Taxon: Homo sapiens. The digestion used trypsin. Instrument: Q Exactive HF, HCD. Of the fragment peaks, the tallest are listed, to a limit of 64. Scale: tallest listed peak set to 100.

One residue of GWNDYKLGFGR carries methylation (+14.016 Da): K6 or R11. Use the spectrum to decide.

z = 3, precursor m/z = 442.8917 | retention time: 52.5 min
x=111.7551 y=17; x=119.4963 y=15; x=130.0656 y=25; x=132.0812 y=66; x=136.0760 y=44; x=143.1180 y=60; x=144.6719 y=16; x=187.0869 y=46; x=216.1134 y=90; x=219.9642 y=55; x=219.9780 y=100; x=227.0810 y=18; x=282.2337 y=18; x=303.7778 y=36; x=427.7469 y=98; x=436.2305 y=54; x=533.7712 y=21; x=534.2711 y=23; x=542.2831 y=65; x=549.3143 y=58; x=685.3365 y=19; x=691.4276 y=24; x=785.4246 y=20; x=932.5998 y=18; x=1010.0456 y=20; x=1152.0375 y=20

It is K6, and not R11, that fits y(4) at 436.2305 and y(5) at 549.3143. The modification sits at K6, so the peptide is GWNDYK(me)LGFGR.

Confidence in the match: 90%
Ions assigned: 427.7469 y(7)++ | 216.1134 a(2) | 542.2831 y(9)++ | 549.3143 y(5) | 436.2305 y(4) | 136.0760 Imm-Y | 691.4276 y(6) | 534.2711 y(9)-NH3++ isotope | 533.7712 y(9)-NH3++